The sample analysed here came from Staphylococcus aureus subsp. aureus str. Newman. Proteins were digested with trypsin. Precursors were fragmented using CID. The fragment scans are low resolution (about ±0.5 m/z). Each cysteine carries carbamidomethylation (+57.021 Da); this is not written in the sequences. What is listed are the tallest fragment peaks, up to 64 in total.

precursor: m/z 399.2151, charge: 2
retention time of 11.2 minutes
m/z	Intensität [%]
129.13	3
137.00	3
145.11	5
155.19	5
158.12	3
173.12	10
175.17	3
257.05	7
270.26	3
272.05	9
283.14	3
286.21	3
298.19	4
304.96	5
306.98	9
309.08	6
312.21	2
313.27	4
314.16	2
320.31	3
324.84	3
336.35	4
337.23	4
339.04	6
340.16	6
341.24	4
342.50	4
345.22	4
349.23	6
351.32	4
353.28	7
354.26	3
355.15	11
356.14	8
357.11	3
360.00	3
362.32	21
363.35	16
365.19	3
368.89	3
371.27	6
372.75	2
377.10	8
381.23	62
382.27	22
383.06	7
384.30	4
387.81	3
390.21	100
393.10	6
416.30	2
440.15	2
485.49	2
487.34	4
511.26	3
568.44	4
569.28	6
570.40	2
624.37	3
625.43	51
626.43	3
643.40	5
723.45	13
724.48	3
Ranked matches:
- ATNEVQK(+8.01) 99%
Elemental formula: C26[13C]6H56N8[15N]2O13; Monoisotopic mass: 796.4170 Da; Precursor error: -1.7 ppm; Precursor neutral mass: 796.416 Da
Peak identities: 145.11 (a2), 173.12 (b2), 270.26 (b3-NH3), 283.14 (y2), 390.21 (prec-H2O²⁺), 416.30 (b4), 511.26 (y4), 625.43 (y5), 643.40 (b6)